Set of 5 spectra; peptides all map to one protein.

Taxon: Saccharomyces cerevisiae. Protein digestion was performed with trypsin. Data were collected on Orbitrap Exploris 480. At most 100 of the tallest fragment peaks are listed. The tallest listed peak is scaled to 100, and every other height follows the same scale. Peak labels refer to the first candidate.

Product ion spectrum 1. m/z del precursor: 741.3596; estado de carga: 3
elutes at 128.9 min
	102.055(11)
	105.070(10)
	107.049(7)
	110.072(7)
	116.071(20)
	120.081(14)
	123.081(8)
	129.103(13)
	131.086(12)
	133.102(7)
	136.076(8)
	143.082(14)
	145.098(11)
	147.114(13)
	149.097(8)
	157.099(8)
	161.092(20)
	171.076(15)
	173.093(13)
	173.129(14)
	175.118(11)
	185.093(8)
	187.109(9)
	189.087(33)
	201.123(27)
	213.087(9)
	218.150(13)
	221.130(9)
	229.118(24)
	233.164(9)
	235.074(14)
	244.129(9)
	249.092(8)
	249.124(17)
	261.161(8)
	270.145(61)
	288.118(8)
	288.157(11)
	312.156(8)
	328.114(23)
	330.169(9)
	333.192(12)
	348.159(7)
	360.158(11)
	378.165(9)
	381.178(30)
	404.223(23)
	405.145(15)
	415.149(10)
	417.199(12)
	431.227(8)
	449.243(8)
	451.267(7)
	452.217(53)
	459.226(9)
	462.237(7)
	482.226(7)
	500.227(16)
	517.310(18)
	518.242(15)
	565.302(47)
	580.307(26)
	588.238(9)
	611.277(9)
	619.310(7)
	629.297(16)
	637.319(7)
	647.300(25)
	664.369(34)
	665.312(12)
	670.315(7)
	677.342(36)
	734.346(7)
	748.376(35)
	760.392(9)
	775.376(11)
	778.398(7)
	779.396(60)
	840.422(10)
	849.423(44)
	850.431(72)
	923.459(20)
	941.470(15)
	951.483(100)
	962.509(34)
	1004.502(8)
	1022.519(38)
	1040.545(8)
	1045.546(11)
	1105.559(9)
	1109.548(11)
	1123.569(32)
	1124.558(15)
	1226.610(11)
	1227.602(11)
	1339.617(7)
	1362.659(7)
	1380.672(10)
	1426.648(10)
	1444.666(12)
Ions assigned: y1 +K (147.114) | y2 +A (218.150) | y3 +M[+31.9898] (381.178) | y4 +A (452.217) | y5 +L (565.302) | y6 +V (664.369) | y7 +D (779.396) | y8 +A (850.431) | y9 +T (951.483) | y10 +A (1022.519) | y11 +T (1123.569) | y14 +SSM[+15.9949] (1444.666) | b2 +ST (189.087) | b3 +V (288.157) | b4 +E (417.199) | b5 +T (518.242) | b6 +F (665.312) | b7 +I (778.398) | y1-18 (129.103) | y2-17 (201.123) | y10-18 (1004.502) | y11-18 (1105.559) | y13-18 (1339.617) | y13-18^2 (670.315) | y14-64 (1380.672) | y14-18 (1426.648) | b2-18 (171.076) | b3-18 (270.145) | b6-18 (647.300) | b7-18 (760.392) | a2 (161.092) | a6 (637.319) | internal-TA-28 (145.098) | internal-TA (173.093) | internal-TF-28 (221.130) | internal-VE (229.118) | internal-FI-28 (233.164) | internal-SM[+15.9949] (235.074) | internal-ATA (244.129) | internal-M[+15.9949]T (249.092) | internal-TF (249.124) | internal-FI (261.161) | internal-TAD (288.118) | internal-LAM[+31.9898] (348.159) | internal-ETF-18 (360.158) | internal-ETF (378.165) | internal-TFIS (449.243) | immonium E (102.055) | immonium F (120.081)
Match: STVETFISSM[+15.9949]TATADVLAM[+31.9898]AK (prob. 90%)

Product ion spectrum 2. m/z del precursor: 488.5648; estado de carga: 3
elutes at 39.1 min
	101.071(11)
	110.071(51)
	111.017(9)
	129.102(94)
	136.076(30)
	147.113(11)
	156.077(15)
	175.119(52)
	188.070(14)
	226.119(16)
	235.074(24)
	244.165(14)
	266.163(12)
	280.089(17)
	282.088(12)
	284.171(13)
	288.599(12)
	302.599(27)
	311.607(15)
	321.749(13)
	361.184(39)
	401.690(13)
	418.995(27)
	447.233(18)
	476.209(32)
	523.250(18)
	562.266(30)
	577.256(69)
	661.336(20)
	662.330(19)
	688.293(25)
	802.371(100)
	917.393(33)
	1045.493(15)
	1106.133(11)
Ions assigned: y1 +R (175.119) | y3 +AD (361.184) | y4 +D (476.209) | y5 +T (577.256) | y7 +PQ (802.371) | y7^2 (401.690) | y8 +D (917.393) | y9 +K (1045.493) | y9^2 (523.250) | b2 +M[+15.9949]S (235.074) | b6 (662.330) | y6-17 (688.293) | internal-PQ (226.119) | immonium Q (101.071)
Match: M[+15.9949]SALKDPQTDADR (prob. 99%)

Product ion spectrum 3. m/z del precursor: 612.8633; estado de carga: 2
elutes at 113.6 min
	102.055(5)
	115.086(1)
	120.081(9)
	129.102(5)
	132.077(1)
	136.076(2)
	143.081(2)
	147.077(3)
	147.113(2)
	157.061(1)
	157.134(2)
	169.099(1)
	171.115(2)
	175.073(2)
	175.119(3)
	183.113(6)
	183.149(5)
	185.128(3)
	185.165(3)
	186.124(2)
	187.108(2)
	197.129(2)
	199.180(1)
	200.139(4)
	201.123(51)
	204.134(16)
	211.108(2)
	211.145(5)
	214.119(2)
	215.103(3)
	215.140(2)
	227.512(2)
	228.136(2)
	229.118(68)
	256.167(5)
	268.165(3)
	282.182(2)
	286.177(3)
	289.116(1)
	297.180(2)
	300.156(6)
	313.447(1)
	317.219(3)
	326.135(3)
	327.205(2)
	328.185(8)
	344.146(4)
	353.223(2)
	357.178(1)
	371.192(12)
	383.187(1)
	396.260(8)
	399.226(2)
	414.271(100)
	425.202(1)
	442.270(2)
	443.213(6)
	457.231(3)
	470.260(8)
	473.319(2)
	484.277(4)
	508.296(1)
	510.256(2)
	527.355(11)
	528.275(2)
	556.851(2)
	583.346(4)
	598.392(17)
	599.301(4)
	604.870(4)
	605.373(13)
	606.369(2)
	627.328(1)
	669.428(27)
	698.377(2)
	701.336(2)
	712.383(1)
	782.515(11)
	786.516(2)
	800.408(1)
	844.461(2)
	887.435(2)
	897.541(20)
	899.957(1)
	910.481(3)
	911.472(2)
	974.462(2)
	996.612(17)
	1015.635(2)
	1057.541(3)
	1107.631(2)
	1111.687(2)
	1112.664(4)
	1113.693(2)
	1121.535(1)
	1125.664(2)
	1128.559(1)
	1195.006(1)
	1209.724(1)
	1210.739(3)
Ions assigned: y1 +K (147.113) | y2 +G (204.134) | y3 +L (317.219) | y4 +P (414.271) | y5 +I (527.355) | y6 +A (598.392) | y7 +A (669.428) | y8 +L (782.515) | y9 +N[+0.9840] (897.541) | y10 +V (996.612) | b2 +VE (229.118) | b3 +V (328.185) | b4 +N[+0.9840] (443.213) | b7 +LAA (698.377) | y1-18 (129.102) | y2-18 (186.124) | y2-17 (187.108) | y4-18 (396.260) | b2-18 (211.108) | b4-18 (425.202) | a2 (201.123) | internal-AA-28 (115.086) | internal-AA (143.081) | internal-LA-28 (157.134) | internal-LG (171.115) | internal-IP-28 (183.149) | internal-LA (185.128) | internal-IP (211.145) | internal-VN[+0.9840] (215.103) | internal-LAA (256.167) | internal-PLG (268.165) | internal-AIP (282.182) | internal-N[+0.9840]LA (300.156) | internal-EVN[+0.9840]-18 (326.135) | internal-EVN[+0.9840] (344.146) | internal-N[+0.9840]LAA (371.192) | internal-VN[+0.9840]LA (399.226) | internal-EVN[+0.9840]L (457.231) | immonium E (102.055)
Match: VEVN[+0.9840]LAAIPLGK (prob. 99%)

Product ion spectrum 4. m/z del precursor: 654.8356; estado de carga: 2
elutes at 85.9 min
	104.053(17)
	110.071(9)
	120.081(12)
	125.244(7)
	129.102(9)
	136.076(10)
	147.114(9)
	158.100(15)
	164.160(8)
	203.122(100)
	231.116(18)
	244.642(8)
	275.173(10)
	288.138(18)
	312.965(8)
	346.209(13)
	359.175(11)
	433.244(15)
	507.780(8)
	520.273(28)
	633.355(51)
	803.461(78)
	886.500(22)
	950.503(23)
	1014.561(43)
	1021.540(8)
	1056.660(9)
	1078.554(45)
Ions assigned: y1 +K (147.114) | y3 +GA (275.173) | y4 +A (346.209) | y5 +S (433.244) | y6 +S (520.273) | y7 +L (633.355) | y9 +GL (803.461) | y10 +M[+15.9949] (950.503) | y11 +A (1021.540) | y12 +G (1078.554) | b2 +MV (231.116) | b3 +G (288.138) | b4 +A (359.175) | y1-18 (129.102) | y10-64 (886.500) | y12-64 (1014.561) | a2 (203.122) | immonium M (104.053)
Match: MVGAM[+15.9949]GLLSSAGAK (prob. 99%)

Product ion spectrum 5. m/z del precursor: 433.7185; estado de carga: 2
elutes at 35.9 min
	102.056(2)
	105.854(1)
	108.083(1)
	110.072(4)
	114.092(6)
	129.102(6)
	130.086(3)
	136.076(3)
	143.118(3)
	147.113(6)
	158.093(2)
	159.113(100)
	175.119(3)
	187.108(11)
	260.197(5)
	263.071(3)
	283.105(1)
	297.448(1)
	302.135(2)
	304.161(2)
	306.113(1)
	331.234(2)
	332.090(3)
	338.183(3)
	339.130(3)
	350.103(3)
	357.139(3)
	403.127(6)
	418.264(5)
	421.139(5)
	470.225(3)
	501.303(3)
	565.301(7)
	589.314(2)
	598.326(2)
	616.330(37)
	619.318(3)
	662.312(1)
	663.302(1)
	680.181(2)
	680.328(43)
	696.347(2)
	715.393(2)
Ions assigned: y1 +K (147.113) | y2 +L (260.197) | y3 +A (331.234) | y4 +S (418.264) | y5 +M[+15.9949] (565.301) | y6 +D (680.328) | b2 +SV (187.108) | b3 +D (302.135) | y1-18 (129.102) | y1-17 (130.086) | y5-64 (501.303) | y6-64 (616.330) | y6-18 (662.312) | y6-17 (663.302) | a2 (159.113) | internal-DM[+15.9949] (263.071) | internal-M[+15.9949]SA (306.113) | internal-DM[+15.9949]S-18 (332.090) | internal-DM[+15.9949]S (350.103) | internal-DM[+15.9949]SA (421.139)
Match: SVDM[+15.9949]SALK (prob. 99%)

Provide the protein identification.
Cytochrome b-c1 complex subunit Rieske, mitochondrial (RIP1, P08067).

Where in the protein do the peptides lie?
MVGAMGLLSSAGAK (59-72), STVETFISSMTATADVLAMAK (73-93), VEVNLAAIPLGK (94-105), SVDMSALK (131-138), MSALKDPQTDADR (134-146).

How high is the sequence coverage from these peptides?
They cover 63 of 215 residues (29%).